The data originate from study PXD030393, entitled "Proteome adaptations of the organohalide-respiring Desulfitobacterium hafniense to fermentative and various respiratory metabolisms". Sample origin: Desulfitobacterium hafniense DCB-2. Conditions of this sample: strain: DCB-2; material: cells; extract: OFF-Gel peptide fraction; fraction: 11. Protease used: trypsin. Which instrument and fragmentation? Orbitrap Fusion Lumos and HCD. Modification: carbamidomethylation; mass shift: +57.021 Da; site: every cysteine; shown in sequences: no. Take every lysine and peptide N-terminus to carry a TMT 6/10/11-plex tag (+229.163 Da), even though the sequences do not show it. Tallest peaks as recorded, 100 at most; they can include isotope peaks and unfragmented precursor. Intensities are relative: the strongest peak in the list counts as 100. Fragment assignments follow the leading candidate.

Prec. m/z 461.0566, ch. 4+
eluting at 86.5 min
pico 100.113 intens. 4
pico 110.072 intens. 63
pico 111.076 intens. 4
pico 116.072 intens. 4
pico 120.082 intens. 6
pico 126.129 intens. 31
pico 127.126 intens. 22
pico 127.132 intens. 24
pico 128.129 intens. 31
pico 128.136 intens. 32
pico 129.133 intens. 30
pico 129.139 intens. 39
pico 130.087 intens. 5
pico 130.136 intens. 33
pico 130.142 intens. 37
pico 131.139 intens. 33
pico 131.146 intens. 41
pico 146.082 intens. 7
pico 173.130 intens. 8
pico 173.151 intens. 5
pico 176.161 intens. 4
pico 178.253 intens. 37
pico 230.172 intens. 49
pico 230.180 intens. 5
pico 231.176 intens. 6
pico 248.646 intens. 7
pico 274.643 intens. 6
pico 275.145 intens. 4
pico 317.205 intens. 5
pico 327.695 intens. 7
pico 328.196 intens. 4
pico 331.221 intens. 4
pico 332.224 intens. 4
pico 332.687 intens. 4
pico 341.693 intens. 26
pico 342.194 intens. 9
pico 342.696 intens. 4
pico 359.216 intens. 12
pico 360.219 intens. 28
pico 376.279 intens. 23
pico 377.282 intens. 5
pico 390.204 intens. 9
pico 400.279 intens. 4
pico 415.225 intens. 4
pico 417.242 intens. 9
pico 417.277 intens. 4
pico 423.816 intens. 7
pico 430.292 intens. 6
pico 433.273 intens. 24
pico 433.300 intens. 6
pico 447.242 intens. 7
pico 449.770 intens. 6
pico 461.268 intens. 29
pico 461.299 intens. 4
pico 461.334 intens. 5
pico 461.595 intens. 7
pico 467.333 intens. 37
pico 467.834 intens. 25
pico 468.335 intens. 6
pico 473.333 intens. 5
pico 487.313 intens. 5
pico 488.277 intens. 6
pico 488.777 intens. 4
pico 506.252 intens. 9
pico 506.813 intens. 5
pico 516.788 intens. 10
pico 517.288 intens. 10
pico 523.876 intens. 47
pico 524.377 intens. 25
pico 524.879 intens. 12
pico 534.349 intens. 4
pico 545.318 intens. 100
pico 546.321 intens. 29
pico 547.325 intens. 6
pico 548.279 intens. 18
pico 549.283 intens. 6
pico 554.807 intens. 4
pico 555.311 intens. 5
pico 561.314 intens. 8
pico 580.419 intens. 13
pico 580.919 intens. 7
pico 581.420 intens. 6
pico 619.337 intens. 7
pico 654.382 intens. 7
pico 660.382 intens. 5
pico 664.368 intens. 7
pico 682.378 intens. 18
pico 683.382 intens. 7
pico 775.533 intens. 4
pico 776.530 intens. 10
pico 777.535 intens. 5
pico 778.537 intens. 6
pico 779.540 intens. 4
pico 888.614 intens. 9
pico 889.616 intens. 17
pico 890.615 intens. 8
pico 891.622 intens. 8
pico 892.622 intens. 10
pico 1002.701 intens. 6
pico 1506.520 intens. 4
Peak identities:
immonium H	110.072
immonium H M+1	111.076
reporter ion	126.129
reporter ion	127.126
reporter ion	127.132
reporter ion	128.129
reporter ion	128.136
reporter ion	129.133
reporter ion	129.139
reporter ion	130.136
reporter ion	130.142
reporter ion	131.139
reporter ion	131.146
intact tag	230.172
intact tag M+1	231.176
b1	317.205
b4-H2O^2+	332.687
b4^2+	341.693
b4^2+ M+1	342.194
b4^2+ M+2	342.696
y1	376.279
y1 M+1	377.282
y3^2+	423.816
b2	430.292
y4^2+	467.333
y4^2+ M+1	467.834
y4^2+ M+2	468.335
y5^2+	523.876
y5^2+ M+1	524.377
y5^2+ M+2	524.879
b3	545.318
b3 M+1	546.321
b3 M+2	547.325
y6^2+	580.419
y6^2+ M+1	580.919
y6^2+ M+2	581.420
a4	654.382
b4-H2O	664.368
b4	682.378
b4 M+1	683.382
Sequence: SLDHLISLKK
Estimated confidence: 0.99
Monoisotopic mass: 1840.1755 Da | Intensity explained: 66% | Source protein: Exonuclease RNase T and DNA polymerase III (Dhaf_2950, B8FYQ0) | Position in protein: 137-146 | Order not shown by the fragments: L8-K9